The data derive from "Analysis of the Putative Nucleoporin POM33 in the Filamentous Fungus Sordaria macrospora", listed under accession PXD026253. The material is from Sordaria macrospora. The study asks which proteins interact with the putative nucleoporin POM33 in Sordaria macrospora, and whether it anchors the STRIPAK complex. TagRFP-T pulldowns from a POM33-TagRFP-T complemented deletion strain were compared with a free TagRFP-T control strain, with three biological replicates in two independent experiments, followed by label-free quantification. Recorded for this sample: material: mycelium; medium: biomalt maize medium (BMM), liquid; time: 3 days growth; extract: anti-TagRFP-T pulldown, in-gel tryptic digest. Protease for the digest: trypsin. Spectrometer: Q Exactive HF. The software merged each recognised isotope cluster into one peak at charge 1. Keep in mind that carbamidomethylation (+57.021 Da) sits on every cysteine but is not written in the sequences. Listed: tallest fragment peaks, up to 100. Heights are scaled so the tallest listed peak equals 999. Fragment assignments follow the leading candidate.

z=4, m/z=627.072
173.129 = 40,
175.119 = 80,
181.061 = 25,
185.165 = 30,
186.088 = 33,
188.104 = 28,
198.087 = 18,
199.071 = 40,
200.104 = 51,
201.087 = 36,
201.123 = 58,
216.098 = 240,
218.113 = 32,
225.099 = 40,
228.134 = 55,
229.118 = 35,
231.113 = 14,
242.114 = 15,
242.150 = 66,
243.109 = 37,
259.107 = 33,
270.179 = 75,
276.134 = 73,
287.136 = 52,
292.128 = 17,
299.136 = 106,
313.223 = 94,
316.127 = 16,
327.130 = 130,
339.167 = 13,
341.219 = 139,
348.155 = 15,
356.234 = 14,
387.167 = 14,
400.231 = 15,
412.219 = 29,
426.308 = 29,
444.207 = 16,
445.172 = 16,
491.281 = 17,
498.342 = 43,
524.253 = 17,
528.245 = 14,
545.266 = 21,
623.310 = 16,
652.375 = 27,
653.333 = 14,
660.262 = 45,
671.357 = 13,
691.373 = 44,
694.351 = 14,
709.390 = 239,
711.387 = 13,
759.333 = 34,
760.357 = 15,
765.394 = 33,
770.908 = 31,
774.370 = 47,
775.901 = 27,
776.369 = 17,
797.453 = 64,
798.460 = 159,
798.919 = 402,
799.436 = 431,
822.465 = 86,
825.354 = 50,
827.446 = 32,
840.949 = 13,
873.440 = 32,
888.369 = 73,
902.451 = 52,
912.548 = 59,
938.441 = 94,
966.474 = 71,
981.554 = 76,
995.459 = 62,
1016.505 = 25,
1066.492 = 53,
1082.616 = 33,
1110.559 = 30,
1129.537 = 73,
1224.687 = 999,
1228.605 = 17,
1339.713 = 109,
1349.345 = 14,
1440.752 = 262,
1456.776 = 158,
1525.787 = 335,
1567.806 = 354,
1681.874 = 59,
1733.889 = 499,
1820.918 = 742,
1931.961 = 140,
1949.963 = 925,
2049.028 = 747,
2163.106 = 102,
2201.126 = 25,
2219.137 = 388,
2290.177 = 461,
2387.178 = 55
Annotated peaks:
175.119	y1
498.342	y4
981.554	y8
491.281	y8^2
1224.687	y10
1339.713	y11
1525.787	y12
798.919	y13^2
1733.889	y14
1820.918	y15
1949.963	y16
2049.028	y17
2219.137	y19
2290.177	y20
216.098	b2
287.136	b3
902.451	y15-NH3^2
1931.961	y16-H2O
966.474	y16-H2O^2
1016.505	y17-NH3^2
2201.126	y19-H2O
2387.178	y21-NH3
198.087	b2-H2O
199.071	b2-NH3
327.130	b4-NH3
995.459	b18-H2O^2
188.104	a2
186.088	internal NA
201.087	internal EA
201.123	internal VE-CO
225.099	internal SH
229.118	internal VE
242.150	internal AGL
243.109	internal NAG
270.179	internal GLV
341.219	internal AGLV
387.167	internal EAW
Sequence: TNAGLVESHAWDSRPEAWPILR [high]
Explained intensity: 66%
Bonds covered: 13 of 21
Species: Sordaria macrospora
Measured neutral mass: 2504.259 Da
Stretches of unproven order: T1-N2, G4-L5, S13-R14, P15-W18, P19-L21